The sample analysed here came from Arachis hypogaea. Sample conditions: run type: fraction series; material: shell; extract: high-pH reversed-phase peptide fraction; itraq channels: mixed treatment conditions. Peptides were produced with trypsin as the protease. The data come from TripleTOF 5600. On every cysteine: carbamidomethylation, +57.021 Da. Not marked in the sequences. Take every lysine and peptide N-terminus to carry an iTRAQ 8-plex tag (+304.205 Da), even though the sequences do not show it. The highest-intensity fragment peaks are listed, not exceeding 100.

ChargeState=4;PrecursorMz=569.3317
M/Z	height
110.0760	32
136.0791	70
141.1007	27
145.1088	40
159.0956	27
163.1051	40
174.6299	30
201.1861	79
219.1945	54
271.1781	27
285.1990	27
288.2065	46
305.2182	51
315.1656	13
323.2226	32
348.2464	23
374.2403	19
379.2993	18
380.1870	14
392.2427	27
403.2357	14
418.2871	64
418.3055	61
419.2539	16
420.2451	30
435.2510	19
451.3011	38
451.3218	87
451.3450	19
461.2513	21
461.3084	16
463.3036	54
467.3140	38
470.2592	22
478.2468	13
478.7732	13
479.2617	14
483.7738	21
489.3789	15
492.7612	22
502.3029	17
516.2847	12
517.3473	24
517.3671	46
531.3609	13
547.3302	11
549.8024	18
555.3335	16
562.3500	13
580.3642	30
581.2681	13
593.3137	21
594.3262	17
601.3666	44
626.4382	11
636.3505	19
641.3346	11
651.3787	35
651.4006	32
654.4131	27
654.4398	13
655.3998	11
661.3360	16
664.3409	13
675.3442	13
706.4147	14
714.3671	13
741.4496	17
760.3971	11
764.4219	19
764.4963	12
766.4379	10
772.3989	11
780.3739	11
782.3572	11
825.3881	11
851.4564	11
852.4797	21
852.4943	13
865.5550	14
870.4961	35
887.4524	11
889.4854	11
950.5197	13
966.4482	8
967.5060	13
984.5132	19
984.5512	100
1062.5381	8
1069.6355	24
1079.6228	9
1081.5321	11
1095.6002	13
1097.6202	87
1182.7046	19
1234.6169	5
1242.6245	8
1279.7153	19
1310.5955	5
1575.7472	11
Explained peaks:
451.3218,y1
580.3642,y2
651.4006,y3
764.4963,y4
517.3671,b2
654.4131,b3
741.4496,b4
870.4961,b5
984.5512,b6
1097.6202,b7
562.3500,y2-H2O
852.4943,b5-H2O
967.5060,b6-NH3
483.7738,b6-H2O(2+)
1079.6228,b7-H2O
1279.7153,b9-H2O
489.3789,a2
626.4382,a3
1069.6355,a7
315.1656,int ISN
470.2592,int ENLI
Proposed peptide: IVHSENLISNVIAEK
ID confidence: secure
Modified residues: only the fixed ones | Elemental formula: C87[13C]14H172N26[15N]2O30 | Monoisotopic mass: 2273.3205 Da | Precursor mass error: -10.0 ppm | Residues whose order the peaks leave open: I1-V2, I8-V11